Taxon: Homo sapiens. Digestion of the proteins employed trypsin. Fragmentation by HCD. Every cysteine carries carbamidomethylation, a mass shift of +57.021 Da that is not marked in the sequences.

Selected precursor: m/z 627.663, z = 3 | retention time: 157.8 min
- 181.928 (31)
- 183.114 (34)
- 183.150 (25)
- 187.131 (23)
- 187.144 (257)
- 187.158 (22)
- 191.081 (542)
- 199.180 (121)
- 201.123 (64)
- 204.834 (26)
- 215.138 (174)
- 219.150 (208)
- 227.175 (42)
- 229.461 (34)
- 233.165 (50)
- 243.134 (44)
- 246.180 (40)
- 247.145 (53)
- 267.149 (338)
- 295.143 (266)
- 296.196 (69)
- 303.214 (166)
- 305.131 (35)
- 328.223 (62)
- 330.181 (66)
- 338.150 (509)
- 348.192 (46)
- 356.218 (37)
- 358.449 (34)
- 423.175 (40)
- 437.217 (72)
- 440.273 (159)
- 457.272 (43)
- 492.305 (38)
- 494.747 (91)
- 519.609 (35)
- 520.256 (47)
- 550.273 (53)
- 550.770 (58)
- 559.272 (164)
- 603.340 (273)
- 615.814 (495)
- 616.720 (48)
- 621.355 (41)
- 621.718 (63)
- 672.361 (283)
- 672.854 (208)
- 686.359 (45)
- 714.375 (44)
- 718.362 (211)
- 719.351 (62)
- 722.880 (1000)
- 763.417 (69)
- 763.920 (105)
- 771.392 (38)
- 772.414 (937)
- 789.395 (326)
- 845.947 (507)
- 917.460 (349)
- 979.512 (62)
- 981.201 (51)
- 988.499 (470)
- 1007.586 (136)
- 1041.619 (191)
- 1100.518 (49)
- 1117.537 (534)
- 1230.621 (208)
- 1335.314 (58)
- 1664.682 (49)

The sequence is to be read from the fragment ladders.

The neutral mass calculated from the precursor m/z 627.663 and charge 3+ is 1879.967 Da.

Stepping through the y ions from the C-terminus, beginning from water plus a proton (19.018):
y2 303.214: +284.196 = a gap (could be K + R, in either order)
y3 440.273: +137.059 = H
y4 603.340: +163.067 = Y
y5 718.362: +115.022 = D
y6 789.395: +71.033 = A
y7 917.460: +128.065 = Q
y8 988.499: +71.039 = A
y9 1117.537: +129.038 = E
y10 1230.621: +113.084 = L/I
The last y ion falls 650.35 short of MH+, which corresponds to an unresolved gap

b series, reading in from the N-terminus, initial value a proton (1.007):
b1 191.081: +190.074 = F with the terminal +43.01
b2 338.150: +147.069 = F
b3 437.217: +99.067 = V

Across the two ladders, b 437.217 to the complement of y 1230.621: 214.14 = a gap (could be L/I + T, in either order)

Sequence with mass gaps: [Carbamyl]-FFV[214.14 Da]LEAQADYH[284.196 Da]. Any L could be I.

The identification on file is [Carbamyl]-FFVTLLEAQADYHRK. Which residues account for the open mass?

214.14 Da is TL, whose residues add up to 214.132.
284.196 Da is RK, whose residues add up to 284.196.
The whole peptide comes to 1879.958 Da, against 1879.967 measured.

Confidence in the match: secure, 99%
Fragment matches:
183.114	VT-H2O internal
187.144	TL-CO internal
191.081	b1
199.180	LL-CO internal
201.123	VT internal
215.138	TL internal
219.150	FV-CO internal
227.175	LL internal
243.134	LE internal
247.145	FV internal
303.214	y2
328.223	TLL internal
330.181	FVT-H2O internal
338.150	b2
348.192	FVT internal
356.218	LLE internal
437.217	b3
440.273	y3
494.747	y8++
520.256	b4-H2O
550.273	y9-H2O++
550.770	y9-H2O++ isotope
559.272	y9++
603.340	y4
615.814	y10++
672.361	y11++
714.375	y12-NH3++
718.362	y5
722.880	y12++
763.417	y13-H2O++
763.920	y13-H2O++ isotope
771.392	y6-H2O
772.414	y13++
789.395	y6
845.947	y14++
917.460	y7
988.499	y8
1100.518	y9-NH3
1117.537	y9
1230.621	y10